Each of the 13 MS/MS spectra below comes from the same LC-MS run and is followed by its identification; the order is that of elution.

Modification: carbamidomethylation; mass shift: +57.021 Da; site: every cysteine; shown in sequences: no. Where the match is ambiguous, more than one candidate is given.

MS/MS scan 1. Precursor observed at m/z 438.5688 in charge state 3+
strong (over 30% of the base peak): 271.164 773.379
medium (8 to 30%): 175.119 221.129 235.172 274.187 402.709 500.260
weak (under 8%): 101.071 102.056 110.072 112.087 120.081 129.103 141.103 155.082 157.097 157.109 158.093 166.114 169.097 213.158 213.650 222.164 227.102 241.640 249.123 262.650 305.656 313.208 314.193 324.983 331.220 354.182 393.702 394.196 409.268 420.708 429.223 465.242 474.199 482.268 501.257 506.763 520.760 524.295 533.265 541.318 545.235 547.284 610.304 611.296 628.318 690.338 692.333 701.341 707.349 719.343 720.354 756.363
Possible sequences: {"RRIDPESGEVR": "99%"}
Taxon: Frankia alni
Assignments: 102.056 imm E; 112.087 imm R-NH3; 157.109 b2++; 158.093 y1-NH3; 175.119 y1; 213.650 b3++; 227.102 internal PE; 262.650 b4-NH3++; 271.164 b4++; 274.187 y2; 313.208 b2; 409.268 b3-NH3; 520.760 b9++; 524.295 b4-NH3; 541.318 b4; 547.284 y5; 773.379 y7

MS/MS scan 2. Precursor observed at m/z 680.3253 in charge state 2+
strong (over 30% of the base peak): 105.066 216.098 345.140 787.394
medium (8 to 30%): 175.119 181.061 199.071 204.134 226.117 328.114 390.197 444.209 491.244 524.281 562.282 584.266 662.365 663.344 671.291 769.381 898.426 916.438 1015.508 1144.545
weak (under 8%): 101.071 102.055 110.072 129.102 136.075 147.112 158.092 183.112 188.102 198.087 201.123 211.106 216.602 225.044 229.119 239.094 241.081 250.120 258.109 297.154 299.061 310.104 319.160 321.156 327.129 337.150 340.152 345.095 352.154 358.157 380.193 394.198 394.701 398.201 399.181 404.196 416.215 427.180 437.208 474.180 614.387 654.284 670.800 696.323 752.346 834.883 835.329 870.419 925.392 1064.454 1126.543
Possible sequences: {"SQEVEPQATADGK": "99%"}
Taxon: Frankia alni
Assignments: 101.071 imm Q; 102.055 imm E; 129.102 y1-H2O; 147.112 y1; 188.102 a2; 198.087 b2-H2O; 199.071 b2-NH3; 201.123 internal EV-CO; 204.134 y2; 211.106 internal EV-H2O; 216.098 b2; 226.117 internal PQ; 229.119 internal EV; 258.109 internal QE; 297.154 internal PQA; 319.160 y3; 327.129 b3-H2O; 328.114 b3-NH3; 340.152 internal EVE-H2O; 345.140 b3; 358.157 internal EVE; 390.197 y4; 394.198 y8++; 398.201 internal PQAT; 416.215 a4; 427.180 b4-NH3; 444.209 b4; 491.244 y5; 562.282 y6; 584.266 internal PQATAD; 769.381 y8-H2O; 787.394 y8; 898.426 y9-H2O; 916.438 y9; 1015.508 y10; 1126.543 y11-H2O; 1144.545 y11

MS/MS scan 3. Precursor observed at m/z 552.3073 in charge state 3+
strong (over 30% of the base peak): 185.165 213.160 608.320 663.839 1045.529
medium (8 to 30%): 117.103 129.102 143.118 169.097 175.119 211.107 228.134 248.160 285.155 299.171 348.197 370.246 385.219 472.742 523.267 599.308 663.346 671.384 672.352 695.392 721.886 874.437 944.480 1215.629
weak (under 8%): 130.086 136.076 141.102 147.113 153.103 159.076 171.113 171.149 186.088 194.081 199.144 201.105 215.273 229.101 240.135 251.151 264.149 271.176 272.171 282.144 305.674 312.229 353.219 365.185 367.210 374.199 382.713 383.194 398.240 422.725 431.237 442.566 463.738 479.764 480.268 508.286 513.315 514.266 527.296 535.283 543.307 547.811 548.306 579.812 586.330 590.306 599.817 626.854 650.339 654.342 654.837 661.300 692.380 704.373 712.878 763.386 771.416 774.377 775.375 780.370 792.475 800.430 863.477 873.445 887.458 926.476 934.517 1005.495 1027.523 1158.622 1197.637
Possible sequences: {"IVVQGITGSEGTKHTK": "99%"}
Taxon: Frankia alni
Assignments: 129.102 y1-H2O; 130.086 y1-NH3; 143.118 internal GI-CO; 147.113 y1; 159.076 internal TG; 171.113 internal GI; 171.149 internal VV-CO; 185.165 a2; 186.088 internal QG; 199.144 internal VV; 213.160 b2; 228.134 internal VQ; 248.160 y2; 285.155 internal VQG; 299.171 y5-NH3++; 312.229 b3; 367.210 y3-H2O; 385.219 y3; 398.240 internal VQGI; 463.738 y9-H2O++; 472.742 y9++; 513.315 y4; 514.266 y10-H2O++; 523.267 y10++; 579.812 y11++; 608.320 y12++; 626.854 b13-H2O++; 663.346 y13-H2O++; 663.839 y13-NH3++; 671.384 y6; 672.352 y13++; 712.878 y14-H2O++; 721.886 y14++; 771.416 y15++; 800.430 y7; 887.458 y8; 926.476 y9-H2O; 944.480 y9; 1027.523 y10-H2O; 1045.529 y10; 1158.622 y11; 1215.629 y12

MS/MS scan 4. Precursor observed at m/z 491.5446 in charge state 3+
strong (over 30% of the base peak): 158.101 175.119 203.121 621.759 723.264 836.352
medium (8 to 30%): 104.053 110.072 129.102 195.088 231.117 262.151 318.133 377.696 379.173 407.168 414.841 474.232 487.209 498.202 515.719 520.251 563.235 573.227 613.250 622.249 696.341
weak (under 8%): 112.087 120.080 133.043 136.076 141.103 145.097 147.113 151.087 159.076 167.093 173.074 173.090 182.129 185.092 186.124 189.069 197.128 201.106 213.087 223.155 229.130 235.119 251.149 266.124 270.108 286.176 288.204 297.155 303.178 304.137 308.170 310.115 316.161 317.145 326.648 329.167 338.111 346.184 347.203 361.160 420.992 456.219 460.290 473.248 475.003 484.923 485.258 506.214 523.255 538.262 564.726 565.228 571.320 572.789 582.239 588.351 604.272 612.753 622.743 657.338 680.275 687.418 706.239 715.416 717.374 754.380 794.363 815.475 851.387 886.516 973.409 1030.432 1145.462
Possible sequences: {"MVPDGHLCGCGNR": "99%"}
Taxon: Frankia alni
Assignments: 104.053 imm M; 110.072 imm H; 112.087 imm R-NH3; 133.043 imm C(cam); 167.093 internal GH-CO; 175.119 y1; 185.092 internal PD-CO; 195.088 internal GH; 197.128 internal VP; 203.121 a2; 213.087 internal PD; 223.155 internal HL-CO; 231.117 b2; 251.149 internal HL; 270.108 internal PDG; 308.170 internal GHL; 310.115 internal DGH; 346.184 y3; 407.168 internal PDGH; 414.841 y11+++; 487.209 y8++; 506.214 y4; 515.719 y9++; 520.251 internal PDGHL; 563.235 y5; 573.227 y10++; 612.753 y11-H2O++; 613.250 y11-NH3++; 621.759 y11++; 706.239 y6-NH3; 723.264 y6; 836.352 y7; 973.409 y8; 1030.432 y9; 1145.462 y10

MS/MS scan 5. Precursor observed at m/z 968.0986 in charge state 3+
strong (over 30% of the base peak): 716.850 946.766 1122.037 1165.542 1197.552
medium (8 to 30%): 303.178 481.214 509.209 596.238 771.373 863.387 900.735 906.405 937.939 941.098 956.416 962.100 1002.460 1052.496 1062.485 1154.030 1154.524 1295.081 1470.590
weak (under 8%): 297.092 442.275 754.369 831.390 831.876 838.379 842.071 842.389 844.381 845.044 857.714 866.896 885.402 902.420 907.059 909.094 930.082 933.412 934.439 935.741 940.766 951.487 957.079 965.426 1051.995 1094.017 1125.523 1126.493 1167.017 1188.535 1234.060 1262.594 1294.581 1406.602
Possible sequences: {"NAEGHSGM[Oxidation]VEAAAGGDVRDQYPGGQEQR": "99%"}
Taxon: Frankia alni
Assignments: 303.178 y2; 481.214 a5; 509.209 b5; 596.238 b6; 716.850 y12++; 771.373 y7; 831.390 y15++; 863.387 b18++; 866.896 y16++; 902.420 y17++; 906.405 y26+++; 930.082 y27+++; 934.439 y8; 937.939 y18++; 946.766 prec-CH4SO+++; 962.100 prec-H2O+++; 1002.460 y19++; 1051.995 y20++; 1062.485 y9; 1125.523 y21++; 1154.030 y22++; 1154.524 y22++ 13C; 1165.542 y23-CH4SO++; 1188.535 y23-H2O++; 1197.552 y23++; 1294.581 y25++; 1470.590 b16

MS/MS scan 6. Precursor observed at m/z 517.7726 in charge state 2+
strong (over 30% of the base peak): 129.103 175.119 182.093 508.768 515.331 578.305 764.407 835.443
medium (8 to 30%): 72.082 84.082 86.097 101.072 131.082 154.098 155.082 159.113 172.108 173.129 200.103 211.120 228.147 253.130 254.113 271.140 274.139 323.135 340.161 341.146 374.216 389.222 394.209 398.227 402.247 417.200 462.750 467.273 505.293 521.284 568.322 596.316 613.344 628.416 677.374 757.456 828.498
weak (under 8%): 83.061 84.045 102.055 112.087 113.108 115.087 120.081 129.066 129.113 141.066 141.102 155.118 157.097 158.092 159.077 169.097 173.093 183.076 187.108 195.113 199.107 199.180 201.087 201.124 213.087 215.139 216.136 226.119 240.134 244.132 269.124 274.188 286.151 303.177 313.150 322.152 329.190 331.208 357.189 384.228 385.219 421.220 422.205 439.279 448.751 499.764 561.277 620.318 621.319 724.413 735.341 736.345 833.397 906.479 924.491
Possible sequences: {"QAASVGFAQR": "99%"}
Taxon: Frankia alni
Assignments: 72.082 imm V; 84.045 imm Q-NH3; 101.072 a1; 112.087 imm R-NH3; 120.081 imm F; 129.103 internal VG-CO; 129.113 imm R; 131.082 internal AS-CO; 141.066 internal AS-H2O; 157.097 internal VG; 158.092 y1-NH3; 159.077 internal AS; 159.113 internal SV-CO; 169.097 internal SV-H2O; 172.108 a2; 175.119 y1; 182.093 b2-H2O; 183.076 b2-NH3; 187.108 internal SV; 200.103 b2; 226.119 internal SVG-H2O; 244.132 internal SVG; 253.130 b3-H2O; 254.113 b3-NH3; 271.140 b3; 286.151 y2-NH3; 303.177 y2; 340.161 b4-H2O; 341.146 b4-NH3; 357.189 y3-NH3; 374.216 y3; 508.768 prec-H2O++; 521.284 y4; 561.277 y5-NH3; 578.305 y5; 677.374 y6; 764.407 y7; 835.443 y8; 906.479 y9
Another precursor seems to contribute: ARPAAEKAEIIAGVR (3+, m/z 517.97): 228.147 b2; 274.188 y2; 331.208 y3; 402.247 y4; 467.273 b5; 515.331 y5; 596.316 b6; 628.416 y6; 724.413 b7; 757.456 y7; 828.498 y8; 924.491 b9

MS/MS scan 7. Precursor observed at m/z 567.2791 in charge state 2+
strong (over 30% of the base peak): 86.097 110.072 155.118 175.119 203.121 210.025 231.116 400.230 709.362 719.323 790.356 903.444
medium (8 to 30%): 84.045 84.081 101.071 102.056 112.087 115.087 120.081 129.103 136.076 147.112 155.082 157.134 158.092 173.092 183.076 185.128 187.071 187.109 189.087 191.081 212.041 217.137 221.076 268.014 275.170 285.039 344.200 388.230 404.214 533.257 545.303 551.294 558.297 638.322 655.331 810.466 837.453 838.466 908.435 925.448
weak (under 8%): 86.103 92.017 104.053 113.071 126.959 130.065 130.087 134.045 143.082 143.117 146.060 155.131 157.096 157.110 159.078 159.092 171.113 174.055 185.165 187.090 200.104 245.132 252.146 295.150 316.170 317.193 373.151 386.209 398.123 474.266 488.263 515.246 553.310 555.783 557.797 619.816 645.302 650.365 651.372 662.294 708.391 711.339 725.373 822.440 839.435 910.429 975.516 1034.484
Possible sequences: {"VMLAGEEEAGK": "99%"}
Taxon: Frankia alni
Assignments: 84.045 imm E-H2O; 84.081 imm K-NH3; 86.097 imm L/I; 102.056 imm E; 104.053 imm M; 129.103 y1-H2O; 130.087 y1-NH3; 147.112 y1; 187.109 y2-NH3; 203.121 a2; 231.116 b2; 275.170 y3; 316.170 internal MLA; 344.200 b3; 386.209 y4-H2O; 404.214 y4; 515.246 y5-H2O; 533.257 y5; 662.294 y6; 719.323 y7; 790.356 y8; 903.444 y9; 1034.484 y10

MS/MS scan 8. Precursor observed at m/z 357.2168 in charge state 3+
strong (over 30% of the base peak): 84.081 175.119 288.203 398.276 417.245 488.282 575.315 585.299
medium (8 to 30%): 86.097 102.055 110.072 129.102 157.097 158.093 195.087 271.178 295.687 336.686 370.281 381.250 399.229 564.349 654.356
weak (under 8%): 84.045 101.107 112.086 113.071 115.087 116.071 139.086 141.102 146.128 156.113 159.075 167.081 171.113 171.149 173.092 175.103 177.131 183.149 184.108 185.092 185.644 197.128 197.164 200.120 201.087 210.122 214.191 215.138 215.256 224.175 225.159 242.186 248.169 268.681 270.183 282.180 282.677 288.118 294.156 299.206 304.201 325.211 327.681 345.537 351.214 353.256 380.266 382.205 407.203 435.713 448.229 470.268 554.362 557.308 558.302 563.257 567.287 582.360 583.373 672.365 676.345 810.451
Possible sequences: {"KLGVPSAEIR": "99%"}
Taxon: Frankia alni
Assignments: 84.045 imm E-H2O; 84.081 imm K-NH3; 86.097 imm L/I; 101.107 a1; 102.055 imm E; 112.086 imm R-NH3; 129.102 internal GV-CO; 141.102 b3-H2O++; 157.097 internal GV; 158.093 y1-NH3; 159.075 internal SA; 167.081 internal PS-H2O; 171.113 internal LG; 173.092 internal AE-CO; 175.119 y1; 185.092 internal PS; 197.128 internal VP; 200.120 y3-H2O++; 201.087 internal AE; 214.191 a2; 224.175 b2-H2O; 225.159 b2-NH3; 242.186 b2; 248.169 b5++; 270.183 internal LGV; 271.178 y2-NH3; 282.180 b3-NH3; 282.677 b6-H2O++; 288.118 internal SAE; 288.203 y2; 299.206 b3; 327.681 y6-H2O++; 336.686 y6++; 351.214 prec-H2O+++; 370.281 a4; 380.266 b4-H2O; 381.250 b4-NH3; 398.276 b4; 417.245 y3; 470.268 y4-H2O; 488.282 y4; 554.362 a6; 557.308 y5-H2O; 564.349 b6-H2O; 575.315 y5; 582.360 b6; 654.356 y6-H2O; 672.365 y6; 810.451 y8-H2O

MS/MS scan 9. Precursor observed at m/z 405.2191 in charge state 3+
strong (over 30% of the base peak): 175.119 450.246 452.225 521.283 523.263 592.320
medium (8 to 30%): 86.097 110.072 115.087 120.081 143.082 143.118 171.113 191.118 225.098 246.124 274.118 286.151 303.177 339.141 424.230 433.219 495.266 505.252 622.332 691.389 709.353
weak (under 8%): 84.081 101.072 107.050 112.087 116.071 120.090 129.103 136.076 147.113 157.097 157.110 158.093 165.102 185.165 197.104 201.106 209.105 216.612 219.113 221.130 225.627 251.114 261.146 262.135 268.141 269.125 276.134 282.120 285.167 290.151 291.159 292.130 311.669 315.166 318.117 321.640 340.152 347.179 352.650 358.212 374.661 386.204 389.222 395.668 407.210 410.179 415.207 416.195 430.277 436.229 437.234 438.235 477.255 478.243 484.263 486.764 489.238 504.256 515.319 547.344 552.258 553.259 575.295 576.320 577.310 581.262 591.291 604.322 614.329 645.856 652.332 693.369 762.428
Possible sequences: {"HSGGLAVAAFQR": "99%"}
Taxon: Frankia alni
Assignments: 86.097 imm L/I; 101.072 imm Q; 110.072 imm H; 112.087 imm R-NH3; 115.087 internal AA-CO; 120.081 imm F; 143.082 internal AA; 143.118 internal GL-CO; 157.110 y1-H2O; 158.093 y1-NH3; 171.113 internal GL; 175.119 y1; 191.118 internal AF-CO; 197.104 a2; 219.113 internal AF; 225.098 b2; 225.627 y3++; 261.146 y4++; 262.135 b6++; 276.134 internal FQ; 282.120 b3; 285.167 y2-H2O; 286.151 y2-NH3; 290.151 internal AAF; 303.177 y2; 311.669 b7++; 315.166 internal SGGL; 339.141 b4; 424.230 a5; 433.219 y3-NH3; 450.246 y3; 452.225 b5; 486.764 y10-NH3++; 495.266 a6; 504.256 y4-NH3; 505.252 b6-H2O; 521.283 y4; 523.263 b6; 575.295 y5-NH3; 592.320 y5; 604.322 b7-H2O; 622.332 b7; 691.389 y6; 693.369 b8; 762.428 y7

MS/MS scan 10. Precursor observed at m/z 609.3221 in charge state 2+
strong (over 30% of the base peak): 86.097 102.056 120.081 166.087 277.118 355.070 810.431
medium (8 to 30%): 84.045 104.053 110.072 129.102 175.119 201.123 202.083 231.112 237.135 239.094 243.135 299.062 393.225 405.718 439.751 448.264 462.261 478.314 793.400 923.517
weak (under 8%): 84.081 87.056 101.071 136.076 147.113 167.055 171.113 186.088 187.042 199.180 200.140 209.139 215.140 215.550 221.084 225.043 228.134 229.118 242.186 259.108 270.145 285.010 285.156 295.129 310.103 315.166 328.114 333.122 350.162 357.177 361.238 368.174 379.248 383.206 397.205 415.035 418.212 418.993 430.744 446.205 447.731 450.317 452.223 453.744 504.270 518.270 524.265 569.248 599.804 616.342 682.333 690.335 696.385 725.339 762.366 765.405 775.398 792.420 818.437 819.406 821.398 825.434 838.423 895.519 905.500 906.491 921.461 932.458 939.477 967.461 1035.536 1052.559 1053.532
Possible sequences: {"IKHVMSNIEF": "99%"}
Taxon: Frankia alni
Assignments: 84.045 imm E-H2O; 84.081 imm K-NH3; 86.097 imm L/I; 87.056 imm N; 102.056 imm E; 104.053 imm M; 110.072 imm H; 120.081 imm F; 166.087 y1; 200.140 internal NI-CO; 202.083 internal SN; 209.139 internal HV-CO; 215.140 internal IE-CO; 228.134 internal NI; 237.135 internal HV; 242.186 b2; 243.135 internal IE; 277.118 y2-H2O; 295.129 y2; 315.166 internal SNI; 333.122 internal MSN; 357.177 internal NIE; 361.238 b3-H2O; 368.174 internal HVM; 379.248 b3; 397.205 b7-NH3++; 405.718 b7++; 446.205 internal MSNI; 450.317 a4; 453.744 b8-NH3++; 462.261 b8++; 478.314 b4; 518.270 b9-NH3++; 696.385 b6; 792.420 b7-H2O; 793.400 b7-NH3; 810.431 b7; 895.519 a8; 905.500 b8-H2O; 906.491 b8-NH3; 923.517 b8; 1035.536 b9-NH3; 1052.559 b9

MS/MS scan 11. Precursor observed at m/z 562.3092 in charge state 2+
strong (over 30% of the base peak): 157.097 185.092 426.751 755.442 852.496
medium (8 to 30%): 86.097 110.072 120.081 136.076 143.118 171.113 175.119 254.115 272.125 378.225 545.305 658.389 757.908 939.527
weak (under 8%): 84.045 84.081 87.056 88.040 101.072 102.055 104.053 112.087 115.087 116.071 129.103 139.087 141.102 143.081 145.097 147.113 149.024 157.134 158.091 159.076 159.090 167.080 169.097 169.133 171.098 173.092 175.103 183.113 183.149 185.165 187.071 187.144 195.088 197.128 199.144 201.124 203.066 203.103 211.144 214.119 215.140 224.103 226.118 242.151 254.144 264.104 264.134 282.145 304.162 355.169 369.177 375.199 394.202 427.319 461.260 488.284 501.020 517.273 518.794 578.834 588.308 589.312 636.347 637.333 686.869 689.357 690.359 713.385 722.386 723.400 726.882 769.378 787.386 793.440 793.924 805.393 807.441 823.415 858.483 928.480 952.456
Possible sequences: {"SPSPPLGLAER": "99%"}
Taxon: Frankia alni
Assignments: 84.045 imm E-H2O; 86.097 imm L/I; 102.055 imm E; 112.087 imm R-NH3; 143.118 internal LG-CO; 157.097 a2; 158.091 y1-NH3; 167.080 b2-H2O; 171.113 internal LG; 175.119 y1; 183.149 internal PL-CO; 185.092 b2; 211.144 internal PL; 242.151 internal GLA; 254.115 b3-H2O; 264.134 internal PSP-H2O; 272.125 b3; 282.145 internal PSP; 304.162 y2; 369.177 b4; 375.199 y3; 378.225 y7++; 426.751 y8++; 461.260 y9-H2O++; 488.284 y4; 518.794 y10++; 545.305 y5; 658.389 y6; 755.442 y7; 852.496 y8; 939.527 y9

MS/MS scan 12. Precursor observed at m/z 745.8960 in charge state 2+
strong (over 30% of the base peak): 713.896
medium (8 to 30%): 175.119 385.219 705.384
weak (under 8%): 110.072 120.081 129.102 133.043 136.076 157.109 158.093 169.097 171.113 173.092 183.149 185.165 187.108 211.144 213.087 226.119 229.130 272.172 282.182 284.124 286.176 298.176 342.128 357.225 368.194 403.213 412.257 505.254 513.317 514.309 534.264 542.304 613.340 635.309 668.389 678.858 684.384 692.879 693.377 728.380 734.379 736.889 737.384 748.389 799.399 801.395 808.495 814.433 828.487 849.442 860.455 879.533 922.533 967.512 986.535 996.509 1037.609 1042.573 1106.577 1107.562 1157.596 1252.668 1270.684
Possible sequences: {"RLDM[Oxidation]VLIECVAR": "90%"}
Taxon: Frankia alni
Assignments: 133.043 imm C(cam); 157.109 y1-H2O; 158.093 y1-NH3; 175.119 y1; 229.130 y2-NH3; 357.225 a3; 368.194 b3-NH3; 385.219 b3; 505.254 y4; 713.896 prec-CH4SO++; 736.889 prec-H2O++; 737.384 prec-NH3++; 860.455 y7; 922.533 b8-CH4SO; 986.535 b8; 1042.573 y9-CH4SO; 1106.577 y9; 1157.596 y10-CH4SO; 1252.668 b11-CH4SO; 1270.684 y11-CH4SO
Another precursor seems to contribute: ANKISPDELGGGTFTLTNTGSR (3+, m/z 746.05): 534.264 y5; 635.309 y6; 849.442 y8; 996.509 y9

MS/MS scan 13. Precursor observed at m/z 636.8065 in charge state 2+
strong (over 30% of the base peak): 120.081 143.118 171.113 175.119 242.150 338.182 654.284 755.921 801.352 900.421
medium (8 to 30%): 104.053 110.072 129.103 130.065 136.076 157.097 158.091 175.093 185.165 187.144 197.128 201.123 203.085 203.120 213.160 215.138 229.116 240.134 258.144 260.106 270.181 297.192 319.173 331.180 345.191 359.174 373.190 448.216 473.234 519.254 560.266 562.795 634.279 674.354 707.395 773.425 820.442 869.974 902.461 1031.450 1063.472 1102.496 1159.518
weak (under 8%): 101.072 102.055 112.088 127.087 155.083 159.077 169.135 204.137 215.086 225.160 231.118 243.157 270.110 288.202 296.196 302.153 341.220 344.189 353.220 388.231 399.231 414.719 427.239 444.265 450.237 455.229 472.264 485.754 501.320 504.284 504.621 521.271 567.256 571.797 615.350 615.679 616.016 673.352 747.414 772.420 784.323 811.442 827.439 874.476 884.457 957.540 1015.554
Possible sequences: {"IGAMVFSNDYR": "99%"}
Taxon: Frankia alni
Assignments: 104.053 imm M; 112.088 imm R-NH3; 120.081 imm F; 136.076 imm Y; 143.118 a2; 158.091 y1-NH3; 171.113 b2; 175.119 y1; 203.085 internal AM; 203.120 internal MV-CO; 231.118 internal MV; 242.150 b3; 260.106 internal GAM; 302.153 internal AMV; 338.182 y2; 359.174 internal GAMV; 373.190 b4; 448.216 internal VFSN; 567.256 y4; 654.284 y5; 784.323 y6-NH3; 801.352 y6; 900.421 y7; 1102.496 y9; 1159.518 y10
Another precursor seems to contribute: GVTIEVLSPGDGK (2+, m/z 636.35): 157.097 b2; 258.144 b3; 473.234 y5; 560.266 y6; 673.352 y7; 772.420 y8

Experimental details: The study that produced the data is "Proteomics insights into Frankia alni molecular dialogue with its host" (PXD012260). The sample analysed here came from Frankia alni ACN14a. The sample: strain: ACN14a. Digestion: trypsin. These spectra were measured on Q Exactive.